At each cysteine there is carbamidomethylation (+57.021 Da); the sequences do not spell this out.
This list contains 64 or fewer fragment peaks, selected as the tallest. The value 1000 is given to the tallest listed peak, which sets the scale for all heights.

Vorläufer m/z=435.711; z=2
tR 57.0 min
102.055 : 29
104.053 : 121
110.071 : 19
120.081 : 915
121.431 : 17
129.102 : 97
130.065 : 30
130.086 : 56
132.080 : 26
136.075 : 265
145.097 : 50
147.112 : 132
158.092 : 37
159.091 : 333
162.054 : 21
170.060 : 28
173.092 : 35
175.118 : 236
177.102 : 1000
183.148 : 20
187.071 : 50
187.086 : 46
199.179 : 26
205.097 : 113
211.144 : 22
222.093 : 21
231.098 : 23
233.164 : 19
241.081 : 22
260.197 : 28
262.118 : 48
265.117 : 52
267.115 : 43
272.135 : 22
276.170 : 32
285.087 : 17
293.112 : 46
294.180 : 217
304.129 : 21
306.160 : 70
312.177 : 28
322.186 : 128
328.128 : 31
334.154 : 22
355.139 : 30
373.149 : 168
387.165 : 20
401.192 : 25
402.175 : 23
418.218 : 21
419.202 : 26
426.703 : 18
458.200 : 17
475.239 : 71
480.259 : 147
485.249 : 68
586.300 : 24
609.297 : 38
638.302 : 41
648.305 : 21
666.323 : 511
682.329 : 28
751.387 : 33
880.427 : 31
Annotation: 147.112 (y1); 294.180 (y2); 480.259 (y3); 609.297 (y4); 666.323 (y5); 205.097 (b2); 262.118 (b3); 129.102 (y1-18); 130.086 (y1-17); 276.170 (y2-18); 187.086 (b2-18); 373.149 (b4-18); 177.102 (a2); 426.703 (precursor-18(2+)); 187.071 (GE internal); 306.160 (WF-28 internal); 334.154 (WF internal); 102.055 (imm E); 120.081 (imm F); 159.091 (imm W)
Possible sequences:
1) GFGEWFK (0.99)
Mods: none
Theoretical neutral mass: 869.4072 Da
Share of listed intensity explained: 68%
Cleavages seen: 5 of 6
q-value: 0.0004
Protein match: Deoxynucleoside triphosphate triphosphohydrolase SAMHD1-like (LOC116299490, A0A6P8IA25)
Protein positions: 456-462
Precursor neutral mass: 869.407 Da

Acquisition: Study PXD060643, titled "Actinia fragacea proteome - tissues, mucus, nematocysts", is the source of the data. The sample was sourced from Actinia fragacea. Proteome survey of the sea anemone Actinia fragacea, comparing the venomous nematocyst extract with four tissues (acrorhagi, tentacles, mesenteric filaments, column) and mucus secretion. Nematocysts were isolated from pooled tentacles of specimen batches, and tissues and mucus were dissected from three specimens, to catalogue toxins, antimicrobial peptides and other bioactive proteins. Recorded for this sample: material: nematocysts; extract: SDT buffer protein extract, trypsin digest. The sample was digested using trypsin. Spectrometer: Q Exactive HF.